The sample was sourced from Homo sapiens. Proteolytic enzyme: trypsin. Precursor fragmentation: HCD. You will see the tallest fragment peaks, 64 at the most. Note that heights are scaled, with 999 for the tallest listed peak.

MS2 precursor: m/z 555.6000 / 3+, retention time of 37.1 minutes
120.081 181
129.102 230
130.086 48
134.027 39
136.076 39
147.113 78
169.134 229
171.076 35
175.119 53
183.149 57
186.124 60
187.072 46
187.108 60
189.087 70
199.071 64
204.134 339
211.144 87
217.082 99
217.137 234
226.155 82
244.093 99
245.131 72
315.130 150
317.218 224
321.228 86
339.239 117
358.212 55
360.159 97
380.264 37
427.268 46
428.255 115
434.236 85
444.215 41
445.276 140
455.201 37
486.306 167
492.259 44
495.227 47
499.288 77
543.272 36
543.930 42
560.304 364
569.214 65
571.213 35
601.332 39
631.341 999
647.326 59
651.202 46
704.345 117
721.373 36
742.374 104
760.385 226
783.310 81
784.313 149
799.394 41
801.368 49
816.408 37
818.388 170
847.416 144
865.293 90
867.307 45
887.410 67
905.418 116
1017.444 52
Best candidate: KPLFC[Carbamidomethyl]GN[Deamidated]SEADQLGK
Estimated confidence: 0.90
PTMs: carbamidomethylation on C5 and deamidation on N7
Theoretical neutral mass: 1663.7876 Da
Intensity explained: 69%
Species: Homo sapiens
Measured neutral mass: 1663.778 Da
Order not fixed by the main ion series: K1-P2, C5-N7
Assignments: immonium F 120.081, y1-H2O 129.102, y1-NH3 130.086, y1 147.113, internal PL-CO 183.149, y2-H2O 186.124, internal AD 187.072, y2-NH3 187.108, internal SE-CO 189.087, internal SE-H2O 199.071, y2 204.134, internal PL 211.144, internal SE 217.082, b2 226.155, internal DQ 244.093, internal ADQ 315.130, y3 317.218, b3-H2O 321.228, b3 339.239, internal PLF 358.212, y4-H2O 427.268, y4 445.276, b4 486.306, y5-NH3 543.272, y5 560.304, y6 631.341, y7-H2O 742.374, y7 760.385, b7-NH3 801.368, b7 818.388, y8 847.416, b8-H2O 887.410, b8 905.418, b9-NH3 1017.444